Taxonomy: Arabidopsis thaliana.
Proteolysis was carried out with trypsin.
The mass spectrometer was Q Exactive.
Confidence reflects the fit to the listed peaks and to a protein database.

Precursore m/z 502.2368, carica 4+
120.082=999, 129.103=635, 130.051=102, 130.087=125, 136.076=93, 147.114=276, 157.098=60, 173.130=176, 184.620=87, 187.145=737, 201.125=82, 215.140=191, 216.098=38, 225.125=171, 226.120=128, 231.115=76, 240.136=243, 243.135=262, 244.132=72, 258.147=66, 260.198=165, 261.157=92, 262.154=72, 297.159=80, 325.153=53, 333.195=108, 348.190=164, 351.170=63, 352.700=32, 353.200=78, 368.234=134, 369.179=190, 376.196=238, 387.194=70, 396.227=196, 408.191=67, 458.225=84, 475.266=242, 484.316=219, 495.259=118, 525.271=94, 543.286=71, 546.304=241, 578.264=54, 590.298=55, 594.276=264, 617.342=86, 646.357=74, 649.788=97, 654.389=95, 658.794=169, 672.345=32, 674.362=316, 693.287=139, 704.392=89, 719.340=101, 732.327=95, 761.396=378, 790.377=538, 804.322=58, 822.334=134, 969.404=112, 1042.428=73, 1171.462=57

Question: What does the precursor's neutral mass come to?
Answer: Taking the proton mass 1.00728 off the m/z and then multiplying by 4 gives 2004.918 Da.

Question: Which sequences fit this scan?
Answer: EKGVEFEYREEDFSNK, probability 0.99

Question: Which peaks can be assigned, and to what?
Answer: 147.114 y1, 261.157 y2, 348.190 y3, 495.259 y4, 594.276 y9++, 658.794 y10++, 732.327 y11++, 258.147 b2, 543.286 b5, 129.103 y1-H2O, 130.087 y1-NH3, 244.132 y2-NH3, 649.788 y10-H2O++, 240.136 b2-H2O, 297.159 b3-H2O, 396.227 b4-H2O, 525.271 b5-H2O, 672.345 b6-H2O, 578.264 int. EYRE, 120.082 F immonium, 136.076 Y immonium

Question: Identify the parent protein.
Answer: Glutathione S-transferase U20 (GSTU20, Q8L7C9), residues 25 to 40; the same sequence is also encoded elsewhere (other genes: 1).

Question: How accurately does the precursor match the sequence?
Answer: m/z (calc) = 502.2339; error = +5.8 ppm.

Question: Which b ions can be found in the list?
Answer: b2 and b5.